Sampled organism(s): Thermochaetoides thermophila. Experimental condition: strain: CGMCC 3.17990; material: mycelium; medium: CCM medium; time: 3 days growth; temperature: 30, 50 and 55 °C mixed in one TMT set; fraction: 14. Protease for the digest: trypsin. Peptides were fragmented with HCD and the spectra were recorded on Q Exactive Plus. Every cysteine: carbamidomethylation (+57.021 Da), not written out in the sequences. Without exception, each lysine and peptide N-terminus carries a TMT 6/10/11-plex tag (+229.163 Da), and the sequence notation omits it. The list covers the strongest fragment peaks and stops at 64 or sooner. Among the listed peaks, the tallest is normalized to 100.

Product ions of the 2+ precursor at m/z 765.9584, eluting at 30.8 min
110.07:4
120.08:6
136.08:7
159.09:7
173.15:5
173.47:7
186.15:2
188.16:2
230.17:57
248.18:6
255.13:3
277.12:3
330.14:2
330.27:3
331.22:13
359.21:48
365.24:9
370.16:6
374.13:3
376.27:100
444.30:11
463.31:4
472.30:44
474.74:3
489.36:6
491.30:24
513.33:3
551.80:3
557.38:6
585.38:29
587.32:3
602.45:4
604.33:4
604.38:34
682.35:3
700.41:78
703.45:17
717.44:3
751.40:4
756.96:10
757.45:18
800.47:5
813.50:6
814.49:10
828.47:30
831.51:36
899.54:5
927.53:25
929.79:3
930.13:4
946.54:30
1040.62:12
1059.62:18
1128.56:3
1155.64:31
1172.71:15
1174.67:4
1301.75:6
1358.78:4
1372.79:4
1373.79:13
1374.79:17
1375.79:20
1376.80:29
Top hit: ELIDQVLDK (0.99)
Bond coverage: 8 of 8; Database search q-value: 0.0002; Source protein: Tubulin alpha chain (CTHT_0015250, G0S1Y1); Location: 113-121
Ions assigned:
110.07:4 "none"
120.08:6 "none"
136.08:7 "none"
159.09:7 "none"
173.15:5 "none"
173.47:7 "none"
186.15:2 "none"
188.16:2 "none"
230.17:57 "tag ion"
248.18:6 "none"
255.13:3 "none"
277.12:3 "none"
330.14:2 "none"
330.27:3 "none"
331.22:13 "a(1)"
359.21:48 "b(1)"
365.24:9 "none"
370.16:6 "none"
374.13:3 "none"
376.27:100 "y(1)"
444.30:11 "a(2)"
463.31:4 "none"
472.30:44 "b(2)"
474.74:3 "none"
489.36:6 "none"
491.30:24 "y(2)"
513.33:3 "none"
551.80:3 "none"
557.38:6 "a(3)"
585.38:29 "b(3)"
587.32:3 "none"
602.45:4 "none"
604.33:4 "none"
604.38:34 "y(3)"
682.35:3 "none"
700.41:78 "b(4)"
703.45:17 "y(4)"
717.44:3 "none"
751.40:4 "none"
756.96:10 "precursor-H2O^2"
757.45:18 "precursor-NH3^2"
800.47:5 "a(5)"
813.50:6 "y(5)-H2O"
814.49:10 "y(5)-NH3"
828.47:30 "b(5)"
831.51:36 "y(5)"
899.54:5 "a(6)"
927.53:25 "b(6)"
929.79:3 "none"
930.13:4 "none"
946.54:30 "y(6)"
1040.62:12 "b(7)"
1059.62:18 "y(7)"
1128.56:3 "none"
1155.64:31 "b(8)"
1172.71:15 "y(8)"
1174.67:4 "none"
1301.75:6 "none"
1358.78:4 "none"
1372.79:4 "none"
1373.79:13 "none"
1374.79:17 "none"
1375.79:20 "none"
1376.80:29 "none"